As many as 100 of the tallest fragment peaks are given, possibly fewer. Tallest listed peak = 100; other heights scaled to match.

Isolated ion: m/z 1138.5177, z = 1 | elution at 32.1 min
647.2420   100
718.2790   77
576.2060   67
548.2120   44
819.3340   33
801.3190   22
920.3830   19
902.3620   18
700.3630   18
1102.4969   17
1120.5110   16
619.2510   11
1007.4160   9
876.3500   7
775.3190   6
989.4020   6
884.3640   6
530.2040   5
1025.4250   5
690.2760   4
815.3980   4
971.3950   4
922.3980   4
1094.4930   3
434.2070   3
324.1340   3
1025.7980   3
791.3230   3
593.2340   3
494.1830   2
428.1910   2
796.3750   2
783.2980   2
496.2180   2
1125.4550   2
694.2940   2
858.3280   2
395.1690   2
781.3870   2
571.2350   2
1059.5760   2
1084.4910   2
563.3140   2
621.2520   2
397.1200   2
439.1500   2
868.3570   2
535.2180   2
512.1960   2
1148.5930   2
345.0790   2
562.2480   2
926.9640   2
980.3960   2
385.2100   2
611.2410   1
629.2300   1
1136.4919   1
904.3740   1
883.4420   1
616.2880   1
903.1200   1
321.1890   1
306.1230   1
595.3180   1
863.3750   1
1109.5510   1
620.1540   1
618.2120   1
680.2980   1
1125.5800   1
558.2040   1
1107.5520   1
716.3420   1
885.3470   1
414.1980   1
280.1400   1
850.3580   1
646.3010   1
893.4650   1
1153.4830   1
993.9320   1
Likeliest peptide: [-17.0265]-QPDDHAATTSL, probability 0.99
Matched intensity: 76% | Bonds covered: 8 of 10 | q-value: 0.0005 | Protein: Hypoxia-inducible factor 1-alpha (HIF1A, Q16665) | Location: 740-750 | Organism: Homo sapiens | Residues the ladder does not order: Q1-D3
Peak labels: 280.1400 -> int(HAA), 324.1340 -> int(DHA), 395.1690 -> int(DHAA), 439.1500 -> b4, 548.2120 -> a5, 558.2040 -> b5-H2O, 563.3140 -> y6, 576.2060 -> b5, 619.2510 -> a6, 629.2300 -> b6-H2O, 647.2420 -> b6, 700.3630 -> y7, 718.2790 -> b7, 801.3190 -> b8-H2O, 815.3980 -> y8, 819.3340 -> b8, 902.3620 -> b9-H2O, 920.3830 -> b9, 989.4020 -> b10-H2O, 1007.4160 -> b10, 1120.5110 -> precursor-H2O

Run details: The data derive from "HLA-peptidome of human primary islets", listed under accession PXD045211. Origin (species): Homo sapiens. Sample details: material: pancreatic islets; clinical group: non-diabetic donor; treatment: none (untreated); extract: HLA class I-bound peptides (W6/32 immunoprecipitation). Digestion enzyme: none used. Tandem mass spectra were obtained on timsTOF SCP.